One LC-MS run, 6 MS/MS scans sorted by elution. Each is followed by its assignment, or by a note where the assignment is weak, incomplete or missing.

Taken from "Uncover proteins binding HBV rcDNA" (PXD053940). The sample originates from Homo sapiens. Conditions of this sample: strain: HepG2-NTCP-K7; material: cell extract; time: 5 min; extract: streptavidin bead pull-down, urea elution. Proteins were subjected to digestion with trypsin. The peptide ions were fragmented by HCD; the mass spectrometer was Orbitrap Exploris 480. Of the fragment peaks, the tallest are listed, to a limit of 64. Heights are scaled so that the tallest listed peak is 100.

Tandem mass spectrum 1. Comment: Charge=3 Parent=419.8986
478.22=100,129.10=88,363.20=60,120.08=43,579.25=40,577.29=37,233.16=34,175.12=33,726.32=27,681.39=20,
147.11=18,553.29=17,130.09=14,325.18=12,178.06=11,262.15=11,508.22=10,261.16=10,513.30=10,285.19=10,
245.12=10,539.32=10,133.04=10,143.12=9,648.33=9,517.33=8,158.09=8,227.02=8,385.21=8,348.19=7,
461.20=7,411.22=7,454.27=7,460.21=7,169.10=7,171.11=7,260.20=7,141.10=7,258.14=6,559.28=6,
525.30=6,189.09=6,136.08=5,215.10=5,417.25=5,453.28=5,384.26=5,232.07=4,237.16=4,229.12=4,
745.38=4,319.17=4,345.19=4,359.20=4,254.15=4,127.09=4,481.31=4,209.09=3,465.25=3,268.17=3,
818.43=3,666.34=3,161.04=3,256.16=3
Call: (+57.02)-VKVEPAVDTSR, probability 60% / VK(+57.02)VEPAVDTSR, probability 15%
The site of the modification is ambiguous.
Fragment matches for the first candidate: y(4)+ 478.22, a(1)+ 129.10, y(3)+ 363.20, y(5)+ 577.29, y(1)+ 175.12, b(6)+ 681.39, y(2)+ 262.15, b(4)+ 513.30, b(2)+ 285.19, y(2)-NH3+ 245.12, internal AV-CO 143.12, y(6)+ 648.33, y(1)-NH3+ 158.09, y(4)-NH3+ 461.20, y(4)-H2O+ 460.21, internal PA 169.10, internal AV 171.11, internal PA-CO 141.10, y(5)-H2O+ 559.28, internal TS 189.09, internal VD 215.10, b(3)+ 384.26, internal VE 229.12, y(7)+ 745.38, y(3)-H2O+ 345.19, b(2)-NH3+ 268.17

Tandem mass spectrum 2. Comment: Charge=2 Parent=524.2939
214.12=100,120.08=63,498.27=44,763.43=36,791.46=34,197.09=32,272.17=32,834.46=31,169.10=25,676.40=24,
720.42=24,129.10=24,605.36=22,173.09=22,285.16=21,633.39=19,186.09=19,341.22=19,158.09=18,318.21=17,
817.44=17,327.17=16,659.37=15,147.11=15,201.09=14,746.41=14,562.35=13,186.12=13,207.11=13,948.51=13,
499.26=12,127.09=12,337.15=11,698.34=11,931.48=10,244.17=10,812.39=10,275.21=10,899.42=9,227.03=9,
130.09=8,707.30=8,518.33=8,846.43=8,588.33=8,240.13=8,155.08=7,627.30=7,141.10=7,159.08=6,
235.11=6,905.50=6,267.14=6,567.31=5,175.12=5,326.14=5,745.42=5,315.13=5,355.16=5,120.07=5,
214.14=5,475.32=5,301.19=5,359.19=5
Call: VNASASSLK(+43.01)K, probability 90%
Share of listed intensity explained: 49%; From protein: Fascin (FSCN1, Q16658)
Fragment matches: b(2)+ 214.12, y(7)+ 763.43, b(2)-NH3+ 197.09, y(8)+ 834.46, y(6)+ 676.40, y(1)-H2O+ 129.10, y(5)+ 605.36, b(3)+ 285.16, internal NA 186.09, internal NA-CO 158.09, y(2)+ 318.21, y(8)-NH3+ 817.44, y(6)-NH3+ 659.37, y(1)+ 147.11, y(7)-NH3+ 746.41, a(2)+ 186.12, y(9)+ 948.51, y(9)-NH3+ 931.48, y(1)-NH3+ 130.09, y(4)+ 518.33, y(5)-NH3+ 588.33, internal AS 159.08, b(3)-H2O+ 267.14, y(7)-H2O+ 745.42, b(4)-NH3+ 355.16, y(2)-NH3+ 301.19, internal ASSL 359.19

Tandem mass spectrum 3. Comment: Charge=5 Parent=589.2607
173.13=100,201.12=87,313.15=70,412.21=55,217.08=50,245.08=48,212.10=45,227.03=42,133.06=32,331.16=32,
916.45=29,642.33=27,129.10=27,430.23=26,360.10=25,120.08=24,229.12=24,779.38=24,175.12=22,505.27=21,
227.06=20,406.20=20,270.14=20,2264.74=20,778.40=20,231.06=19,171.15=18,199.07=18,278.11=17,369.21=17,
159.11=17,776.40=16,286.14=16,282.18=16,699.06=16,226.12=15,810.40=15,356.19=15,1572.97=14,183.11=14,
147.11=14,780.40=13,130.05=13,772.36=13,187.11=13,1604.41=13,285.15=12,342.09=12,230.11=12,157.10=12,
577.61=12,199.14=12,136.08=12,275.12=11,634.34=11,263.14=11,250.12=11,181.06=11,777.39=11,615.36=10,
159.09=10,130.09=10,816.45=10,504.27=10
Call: (+43.01)-SVTVVEDDEDEDGDDLLHHHHVSGSR, probability 40%
Fragment matches: b(3)-H2O+ 313.15, b(4)-H2O+ 412.21, b(2)-H2O+ 212.10, b(3)+ 331.16, y(8)+ 916.45, y(6)+ 642.33, b(4)+ 430.23, internal EDD 360.10, y(7)+ 779.38, y(1)+ 175.12, y(5)+ 505.27, y(4)+ 406.20, b(2)+ 230.11

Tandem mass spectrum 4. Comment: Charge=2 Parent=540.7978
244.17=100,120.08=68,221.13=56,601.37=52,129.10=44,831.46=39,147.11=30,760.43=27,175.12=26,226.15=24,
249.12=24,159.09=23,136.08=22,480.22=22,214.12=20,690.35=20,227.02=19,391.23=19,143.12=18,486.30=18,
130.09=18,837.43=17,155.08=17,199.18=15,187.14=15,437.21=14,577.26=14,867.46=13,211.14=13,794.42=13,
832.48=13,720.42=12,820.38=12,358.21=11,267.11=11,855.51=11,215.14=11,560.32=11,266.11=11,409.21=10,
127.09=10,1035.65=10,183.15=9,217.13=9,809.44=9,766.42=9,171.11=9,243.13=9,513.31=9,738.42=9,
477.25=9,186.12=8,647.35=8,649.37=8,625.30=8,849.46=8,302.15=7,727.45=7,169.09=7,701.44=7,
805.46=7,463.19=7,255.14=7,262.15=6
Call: (+43.01)-GLEHPLFPK, probability 85%
Share of listed intensity explained: 45%; From protein: SLIT-ROBO Rho GTPase-activating protein 2 (SRGAP2, O75044)
Fragment matches: y(2)+ 244.17, imm(F) 120.08, y(5)+ 601.37, y(1)-H2O+ 129.10, y(1)+ 147.11, y(2)-H2O+ 226.15, b(4)+ 480.22, b(2)+ 214.12, b(6)+ 690.35, y(3)+ 391.23, y(1)-NH3+ 130.09, b(7)+ 837.43, b(5)+ 577.26, y(7)+ 867.46, internal PLF 358.21, y(6)+ 738.42, internal LEHP 477.25, a(2)+ 186.12, y(7)-H2O+ 849.46

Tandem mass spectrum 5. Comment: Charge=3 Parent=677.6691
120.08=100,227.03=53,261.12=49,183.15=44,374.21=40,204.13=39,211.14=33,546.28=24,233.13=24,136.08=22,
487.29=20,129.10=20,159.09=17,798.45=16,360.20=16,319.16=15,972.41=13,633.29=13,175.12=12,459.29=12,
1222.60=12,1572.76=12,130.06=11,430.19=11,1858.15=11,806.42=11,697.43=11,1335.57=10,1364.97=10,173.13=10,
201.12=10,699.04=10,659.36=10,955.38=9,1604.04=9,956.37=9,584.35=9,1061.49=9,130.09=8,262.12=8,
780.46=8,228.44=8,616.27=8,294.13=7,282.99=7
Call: IPYLPITNFN(-17.03)QNWQDGK, probability 25% / IPYLPITNFNQN(-17.03)WQDGK, probability 25% / IPYLPITNFNQ(-17.03)NWQDGK, probability 15% / IPYLPITNFNQNWQ(-17.03)DGK, probability 5%
The site of the modification is ambiguous.
Fragment matches for the first candidate: imm(F) 120.08, internal PY 261.12, a(2)+ 183.15, b(3)+ 374.21, y(2)+ 204.13, b(2)+ 211.14, internal PY-CO 233.13, imm(Y) 136.08, b(4)+ 487.29, y(1)-H2O+ 129.10, imm(W) 159.09, y(3)+ 319.16, y(8)+ 972.41, y(5)+ 633.29, y(4)-NH3+ 430.19, b(6)+ 697.43, y(8)-NH3+ 955.38, y(1)-NH3+ 130.09, internal NF 262.12, b(7)-H2O+ 780.46, y(5)-NH3+ 616.27

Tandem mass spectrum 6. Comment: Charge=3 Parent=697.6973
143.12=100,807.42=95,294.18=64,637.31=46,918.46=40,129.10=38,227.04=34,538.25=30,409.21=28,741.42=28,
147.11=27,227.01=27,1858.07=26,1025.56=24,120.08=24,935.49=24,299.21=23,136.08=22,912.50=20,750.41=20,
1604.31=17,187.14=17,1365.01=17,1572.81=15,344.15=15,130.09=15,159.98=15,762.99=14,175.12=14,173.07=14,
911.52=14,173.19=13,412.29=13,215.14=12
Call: (+57.02)-LKLEAELGNMQGLVEDFK, probability 70% / LK(+57.02)LEAELGNMQGLVEDFK, probability 5%
The site of the modification is ambiguous.
Fragment matches for the first candidate: a(1)+ 143.12, y(7)+ 807.42, y(2)+ 294.18, y(5)+ 637.31, y(8)-NH3+ 918.46, y(1)-H2O+ 129.10, y(4)+ 538.25, y(3)+ 409.21, b(6)+ 741.42, y(1)+ 147.11, b(9)+ 1025.56, imm(F) 120.08, y(8)+ 935.49, b(2)+ 299.21, y(6)+ 750.41, internal VED 344.15, y(1)-NH3+ 130.09, b(8)+ 911.52, b(3)+ 412.29